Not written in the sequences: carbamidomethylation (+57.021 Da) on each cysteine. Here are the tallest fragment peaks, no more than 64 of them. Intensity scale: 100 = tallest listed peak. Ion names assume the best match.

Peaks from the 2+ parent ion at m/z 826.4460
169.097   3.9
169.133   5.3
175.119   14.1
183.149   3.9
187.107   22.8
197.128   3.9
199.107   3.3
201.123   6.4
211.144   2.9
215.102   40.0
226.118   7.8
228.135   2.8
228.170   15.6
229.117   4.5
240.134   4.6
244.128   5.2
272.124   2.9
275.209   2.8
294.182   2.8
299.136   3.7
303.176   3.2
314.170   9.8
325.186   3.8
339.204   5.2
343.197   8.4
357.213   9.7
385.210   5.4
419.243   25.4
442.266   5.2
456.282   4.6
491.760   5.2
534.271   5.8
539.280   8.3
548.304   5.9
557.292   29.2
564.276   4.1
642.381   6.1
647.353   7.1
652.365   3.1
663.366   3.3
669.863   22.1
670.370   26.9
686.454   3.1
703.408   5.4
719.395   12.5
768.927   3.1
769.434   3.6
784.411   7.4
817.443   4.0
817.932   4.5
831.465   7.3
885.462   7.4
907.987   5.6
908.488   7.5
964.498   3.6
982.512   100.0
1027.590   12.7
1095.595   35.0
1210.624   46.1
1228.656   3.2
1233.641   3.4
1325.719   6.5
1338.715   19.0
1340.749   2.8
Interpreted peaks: {"982.512": "y8", "1210.624": "y10", "215.102": "b2", "1095.595": "y9", "557.292": "b5", "670.370": "b6", "419.243": "y3", "187.107": "a2", "669.863": "y11++", "1338.715": "y11", "228.170": "int(VK)", "175.119": "y1", "719.395": "y12++", "314.170": "b3", "357.213": "int(KDL)", "343.197": "int(VKD)", "539.280": "b5-H2O", "784.411": "y6", "885.462": "y7", "647.353": "y5", "201.123": "int(DL-CO)", "642.381": "a6", "548.304": "y9++", "534.271": "y4", "442.266": "b4", "244.128": "int(KD)", "491.760": "y8++", "456.282": "int(VKDL)", "817.932": "precursor-NH3++", "229.117": "int(DL)", "564.276": "int(PTHLD)", "817.443": "precursor-H2O++", "183.149": "int(LP-CO)", "769.434": "y13++ isotope", "964.498": "y8-H2O", "1233.641": "b11", "199.107": "int(PT)", "768.927": "y13++", "652.365": "b6-H2O", "211.144": "int(LP)"}
Peptide: DVVKDLPTHLDLMR 99%
Monoisotopic mass: 1650.8763 Da | Error: +0.7 ppm | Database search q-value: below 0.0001 | Source protein: Large ribosomal subunit protein bL25 (rplY, Q5LV90) | Precursor neutral mass: 1650.877 Da | Residues the ladder does not order: L12-M13
Likely interfering peptide: GKPAAVALEINSPGGSPVQSSLIGAR [z=3] - y3 303.176, y7 703.408, y8 831.465, y10 1027.590, y13 1228.656, y14 1325.719

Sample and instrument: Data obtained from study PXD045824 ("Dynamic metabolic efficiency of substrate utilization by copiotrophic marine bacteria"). Species listed for the study: Alteromonas macleodii and Ruegeria pomeroyi DSS-3. Conditions of this sample: strain: DSS-3; material: cells; medium: acetate. Cleaved with trypsin. Recorded on Orbitrap Fusion.